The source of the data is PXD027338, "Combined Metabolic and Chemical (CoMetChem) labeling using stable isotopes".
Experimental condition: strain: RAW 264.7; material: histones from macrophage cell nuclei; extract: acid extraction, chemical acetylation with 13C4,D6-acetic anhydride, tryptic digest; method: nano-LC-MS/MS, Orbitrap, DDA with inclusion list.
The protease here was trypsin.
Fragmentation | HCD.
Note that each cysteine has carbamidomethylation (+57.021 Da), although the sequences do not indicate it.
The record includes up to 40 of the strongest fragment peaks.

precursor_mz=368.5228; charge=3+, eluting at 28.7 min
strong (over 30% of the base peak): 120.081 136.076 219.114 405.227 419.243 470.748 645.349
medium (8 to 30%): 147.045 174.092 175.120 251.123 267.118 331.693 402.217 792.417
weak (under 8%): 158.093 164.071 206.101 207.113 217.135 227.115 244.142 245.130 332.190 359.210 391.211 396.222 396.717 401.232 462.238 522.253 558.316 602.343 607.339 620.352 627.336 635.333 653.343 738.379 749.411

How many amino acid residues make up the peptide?
8 residues in total.

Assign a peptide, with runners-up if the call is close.
1) YMFSRPFR: 99%

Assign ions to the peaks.
120.081 immonium F, 136.076 immonium Y, 158.093 y1-NH3, 175.120 y1, 217.135 int. PF-CO, 244.142 int. SR, 245.130 int. PF, 267.118 a2, 331.693 y5++, 391.211 int. FSR, 396.222 y6-H2O++, 396.717 y6-NH3++, 401.232 y3-H2O, 402.217 y3-NH3, 405.227 y6++, 419.243 y3, 462.238 y7-NH3++, 470.748 y7++, 522.253 int. MFSR, 558.316 y4-NH3, 645.349 y5-NH3, 792.417 y6-NH3

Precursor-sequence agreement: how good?
The calculated m/z comes out at 368.5200, for an error of +7.6 ppm.

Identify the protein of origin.
Large ribosomal subunit protein eL21 (Rpl21, O09167), residues 13 to 20.